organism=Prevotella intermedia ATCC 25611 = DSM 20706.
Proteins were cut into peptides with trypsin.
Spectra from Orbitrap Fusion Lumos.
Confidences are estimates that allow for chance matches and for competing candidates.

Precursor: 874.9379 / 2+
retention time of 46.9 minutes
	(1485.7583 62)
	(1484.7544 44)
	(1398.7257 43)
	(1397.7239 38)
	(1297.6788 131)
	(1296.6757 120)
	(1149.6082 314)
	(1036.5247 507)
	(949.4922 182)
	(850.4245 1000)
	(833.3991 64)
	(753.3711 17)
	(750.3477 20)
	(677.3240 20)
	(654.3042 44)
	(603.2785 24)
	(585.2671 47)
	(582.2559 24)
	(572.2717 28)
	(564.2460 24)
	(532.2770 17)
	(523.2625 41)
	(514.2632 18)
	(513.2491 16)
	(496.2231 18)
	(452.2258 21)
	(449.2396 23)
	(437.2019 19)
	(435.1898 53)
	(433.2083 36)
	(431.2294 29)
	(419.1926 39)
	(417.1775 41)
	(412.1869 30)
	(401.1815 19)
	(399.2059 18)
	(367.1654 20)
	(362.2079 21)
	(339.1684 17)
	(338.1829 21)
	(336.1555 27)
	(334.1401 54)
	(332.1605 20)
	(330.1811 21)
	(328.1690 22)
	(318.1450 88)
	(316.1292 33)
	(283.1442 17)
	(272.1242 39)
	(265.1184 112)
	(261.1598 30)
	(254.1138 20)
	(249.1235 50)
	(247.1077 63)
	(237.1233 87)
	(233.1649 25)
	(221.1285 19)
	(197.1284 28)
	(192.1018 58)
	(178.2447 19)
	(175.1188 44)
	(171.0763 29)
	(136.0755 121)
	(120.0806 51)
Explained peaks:
120.08 imm(F)
136.08 imm(Y)
175.12 y1+
197.13 internal VP
221.13 internal TF-CO
233.16 internal FL-CO
237.12 a2+
247.11 b2-H2O+
249.12 internal TF
261.16 internal FL
265.12 b2+
318.15 internal STF-H2O
328.17 internal PVM
334.14 b3-H2O+
336.16 internal STF
338.18 y2+
362.21 internal TFL
399.21 internal PVMA
435.19 b4-H2O+
437.20 internal TSTF
449.24 internal STFL
452.23 y3+
513.25 internal PVMAN
523.26 y4+
582.26 b5-H2O+
654.30 y5+
753.37 y6+
833.40 y7-NH3+
850.42 y7+
949.49 y8+
1036.52 y9+
1149.61 y10+
1296.68 y11+
1297.68 y11+ isotope
1397.72 y12+
1398.73 y12+ isotope
1484.75 y13+
1485.76 y13+ isotope
Top hit: YTSTFLSVPVMANYR (confidence 99%)
Chemical formula: C80H121N19O23S; Mass error: +0.5 ppm; Share of listed intensity explained: 84%; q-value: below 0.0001; Precursor neutral mass: 1747.861 Da